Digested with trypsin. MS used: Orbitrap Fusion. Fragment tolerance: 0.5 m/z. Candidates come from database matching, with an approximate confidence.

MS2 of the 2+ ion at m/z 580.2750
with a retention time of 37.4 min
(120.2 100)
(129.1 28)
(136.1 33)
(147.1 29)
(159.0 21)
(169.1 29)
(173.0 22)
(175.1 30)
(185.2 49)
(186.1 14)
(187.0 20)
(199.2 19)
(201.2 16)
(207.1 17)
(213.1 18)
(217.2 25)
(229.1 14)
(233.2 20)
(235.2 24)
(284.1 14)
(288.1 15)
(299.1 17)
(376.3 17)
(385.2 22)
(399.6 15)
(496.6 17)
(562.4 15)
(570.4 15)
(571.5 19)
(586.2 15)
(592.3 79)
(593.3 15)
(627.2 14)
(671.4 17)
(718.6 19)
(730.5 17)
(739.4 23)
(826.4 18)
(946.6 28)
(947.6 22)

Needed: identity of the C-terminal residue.
The residue is lysine (K).

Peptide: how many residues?
10 residues.

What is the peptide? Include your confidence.
EGFSFPNSFK
P(correct): 0.99

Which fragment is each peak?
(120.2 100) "imm F"
(129.1 28) "y1-18"
(136.1 33) "unknown"
(147.1 29) "y1"
(159.0 21) "a2"
(169.1 29) "b2-18"
(173.0 22) "unknown"
(175.1 30) "unknown"
(185.2 49) "unknown"
(186.1 14) "unknown"
(187.0 20) "b2"
(199.2 19) "unknown"
(201.2 16) "unknown"
(207.1 17) "unknown"
(213.1 18) "unknown"
(217.2 25) "unknown"
(229.1 14) "unknown"
(233.2 20) "unknown"
(235.2 24) "unknown"
(284.1 14) "unknown"
(288.1 15) "unknown"
(299.1 17) "unknown"
(376.3 17) "unknown"
(385.2 22) "unknown"
(399.6 15) "unknown"
(496.6 17) "unknown"
(562.4 15) "unknown"
(570.4 15) "unknown"
(571.5 19) "precursor-18^2+"
(586.2 15) "unknown"
(592.3 79) "y5"
(593.3 15) "y5 13C"
(627.2 14) "unknown"
(671.4 17) "unknown"
(718.6 19) "unknown"
(730.5 17) "unknown"
(739.4 23) "y6"
(826.4 18) "y7"
(946.6 28) "unknown"
(947.6 22) "unknown"

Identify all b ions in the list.
b2.

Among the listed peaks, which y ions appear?
y1, y5, y6 and y7.

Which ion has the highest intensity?
The ion imm F gives the peak at m/z 120.2; it corresponds to the immonium ion of phenylalanine.